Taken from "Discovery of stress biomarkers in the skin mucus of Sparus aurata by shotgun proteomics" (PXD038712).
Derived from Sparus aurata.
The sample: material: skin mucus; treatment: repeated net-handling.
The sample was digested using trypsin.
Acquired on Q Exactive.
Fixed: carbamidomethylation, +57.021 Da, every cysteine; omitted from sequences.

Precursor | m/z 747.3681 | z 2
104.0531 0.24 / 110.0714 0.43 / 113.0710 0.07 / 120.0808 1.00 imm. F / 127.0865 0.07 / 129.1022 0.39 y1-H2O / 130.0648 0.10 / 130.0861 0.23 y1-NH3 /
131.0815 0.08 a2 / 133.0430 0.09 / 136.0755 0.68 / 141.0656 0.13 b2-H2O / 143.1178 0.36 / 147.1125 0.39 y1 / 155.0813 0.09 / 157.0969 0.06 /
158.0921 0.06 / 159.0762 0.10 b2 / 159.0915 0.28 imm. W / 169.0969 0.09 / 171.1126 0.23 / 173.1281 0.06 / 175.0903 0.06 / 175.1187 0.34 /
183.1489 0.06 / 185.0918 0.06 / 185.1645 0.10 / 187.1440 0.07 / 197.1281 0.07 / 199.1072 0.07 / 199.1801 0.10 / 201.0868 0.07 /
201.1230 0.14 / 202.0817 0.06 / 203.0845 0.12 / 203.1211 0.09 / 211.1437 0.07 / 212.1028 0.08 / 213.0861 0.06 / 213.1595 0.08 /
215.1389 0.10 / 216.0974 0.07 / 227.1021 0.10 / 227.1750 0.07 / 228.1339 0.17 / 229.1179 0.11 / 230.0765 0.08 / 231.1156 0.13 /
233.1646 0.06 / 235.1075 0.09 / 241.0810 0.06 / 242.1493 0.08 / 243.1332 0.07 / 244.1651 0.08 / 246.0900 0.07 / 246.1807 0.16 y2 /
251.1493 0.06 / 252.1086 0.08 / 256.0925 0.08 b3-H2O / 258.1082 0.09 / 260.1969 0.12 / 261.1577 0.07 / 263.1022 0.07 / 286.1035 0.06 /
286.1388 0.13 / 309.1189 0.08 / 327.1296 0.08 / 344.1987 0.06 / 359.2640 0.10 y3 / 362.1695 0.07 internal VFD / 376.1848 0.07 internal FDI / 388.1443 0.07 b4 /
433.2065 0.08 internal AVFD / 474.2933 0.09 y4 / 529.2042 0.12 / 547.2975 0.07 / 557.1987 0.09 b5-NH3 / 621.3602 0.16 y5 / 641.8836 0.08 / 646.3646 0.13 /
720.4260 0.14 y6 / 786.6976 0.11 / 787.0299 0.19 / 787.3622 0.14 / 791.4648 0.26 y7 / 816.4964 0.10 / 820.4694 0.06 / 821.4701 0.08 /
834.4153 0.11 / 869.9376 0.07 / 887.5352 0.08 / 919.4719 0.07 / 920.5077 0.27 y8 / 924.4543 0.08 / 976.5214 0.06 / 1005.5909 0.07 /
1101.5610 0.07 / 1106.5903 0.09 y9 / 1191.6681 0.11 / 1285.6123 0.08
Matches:
- GTDNWEAVFDIVK - high
PTMs: none | Formula: C68H100N16O22 | Calculated monoisotopic mass: 1492.7198 Da | Share of listed intensity explained: 34% | Backbone bonds with an ion: 10 of 12 | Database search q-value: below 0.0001 | Organism: Sparus aurata | Neutral mass: 1492.722 Da